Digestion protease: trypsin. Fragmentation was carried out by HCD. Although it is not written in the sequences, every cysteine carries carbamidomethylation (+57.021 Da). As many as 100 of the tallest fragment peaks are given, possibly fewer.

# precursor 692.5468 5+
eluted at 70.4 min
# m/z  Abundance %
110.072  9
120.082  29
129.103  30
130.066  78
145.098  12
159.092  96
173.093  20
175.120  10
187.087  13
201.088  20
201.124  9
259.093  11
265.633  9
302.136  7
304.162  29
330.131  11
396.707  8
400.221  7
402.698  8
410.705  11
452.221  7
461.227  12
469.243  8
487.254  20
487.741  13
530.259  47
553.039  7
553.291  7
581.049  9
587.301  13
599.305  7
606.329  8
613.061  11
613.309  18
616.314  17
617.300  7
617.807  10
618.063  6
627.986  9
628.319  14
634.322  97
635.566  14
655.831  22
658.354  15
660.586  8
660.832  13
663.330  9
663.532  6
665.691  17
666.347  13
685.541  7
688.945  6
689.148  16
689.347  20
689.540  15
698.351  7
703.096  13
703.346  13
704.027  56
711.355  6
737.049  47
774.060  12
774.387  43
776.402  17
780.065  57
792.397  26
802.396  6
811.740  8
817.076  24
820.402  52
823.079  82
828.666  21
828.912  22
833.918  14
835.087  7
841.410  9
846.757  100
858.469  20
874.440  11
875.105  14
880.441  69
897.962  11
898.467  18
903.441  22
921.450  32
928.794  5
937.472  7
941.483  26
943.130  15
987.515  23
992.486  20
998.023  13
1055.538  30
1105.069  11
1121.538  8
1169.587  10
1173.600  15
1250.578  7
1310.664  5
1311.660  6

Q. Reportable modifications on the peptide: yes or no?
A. Negative.

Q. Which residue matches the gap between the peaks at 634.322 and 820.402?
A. The observed gap, 186.080, agrees with the residue mass of tryptophan (W), 186.079.

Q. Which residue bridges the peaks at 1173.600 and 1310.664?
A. The gap amounts to 137.064; the matching residue is histidine (H) at residue mass 137.059.

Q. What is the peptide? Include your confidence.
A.
1) KAEASFWTAEEVDLSKDIQHWESLKPEER (confidence 99%)

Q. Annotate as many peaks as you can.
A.
175.120,y1
304.162,y2
530.259,y4
265.633,y4++
658.354,y5
858.469,y7
987.515,y8
1173.600,y9
587.301,y9++
1310.664,y10
655.831,y10++
776.402,y12++
833.918,y13++
897.962,y14++
941.483,y15++
627.986,y15+++
998.023,y16++
665.691,y16+++
1055.538,y17++
704.027,y17+++
1105.069,y18++
737.049,y18+++
1169.587,y19++
780.065,y19+++
823.079,y20+++
846.757,y21+++
880.441,y22+++
400.221,b4
487.254,b5
634.322,b6
820.402,b7
410.705,b7++
921.450,b8
461.227,b8++
992.486,b9
1121.538,b10
1250.578,b11
469.243,b5-H2O
616.314,b6-H2O
617.300,b6-NH3
802.396,b7-H2O
903.441,b8-H2O
452.221,b8-H2O++
487.741,b9-H2O++
606.329,a6
688.945,precursor-H2O^5
689.148,precursor-NH3^5
145.098,internal-TA-CO
173.093,internal-TA
201.088,internal-AE
201.124,internal-LS
259.093,internal-EE
302.136,internal-TAE
330.131,internal-AEE
110.072,imm H
120.082,imm F
159.092,imm W
628.319,y15+++ 13C
689.347,precursor-NH3^5 13C
898.467,y14++ 13C
1311.660,y10 13C

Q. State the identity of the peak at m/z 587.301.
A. The peak at m/z 587.301 comes from y9++, that is, the last 9 residues (WESLKPEER), charge 2+.

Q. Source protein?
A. Ribonucleoside-diphosphate reductase subunit M2 (RRM2, P31350), residues 96 to 124.

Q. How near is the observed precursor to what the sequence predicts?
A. A theoretical m/z of 692.5431 puts the error at +5.4 ppm.